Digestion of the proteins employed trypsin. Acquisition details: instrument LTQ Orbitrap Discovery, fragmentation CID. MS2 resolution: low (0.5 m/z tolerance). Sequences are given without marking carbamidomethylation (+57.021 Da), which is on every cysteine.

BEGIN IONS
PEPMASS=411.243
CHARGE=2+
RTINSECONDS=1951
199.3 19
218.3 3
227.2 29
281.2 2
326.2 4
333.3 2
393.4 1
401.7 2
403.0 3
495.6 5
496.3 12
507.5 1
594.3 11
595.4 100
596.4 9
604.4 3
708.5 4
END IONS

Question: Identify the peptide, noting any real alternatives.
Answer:
1. LLVYDAK | 99%

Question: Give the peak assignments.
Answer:
ion	m/z
a2	199.3
y2	218.3
b2	227.2
b3	326.2
y3	333.3
precursor-NH3++	403.0
y4	496.3
y5	595.4
y5 iso1	596.4
b5	604.4
y6	708.5

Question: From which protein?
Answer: Ig kappa chain V-V region MOPC 149 (P01636), residues 46 to 52.

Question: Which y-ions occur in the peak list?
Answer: y2, y3, y4, y5 and y6.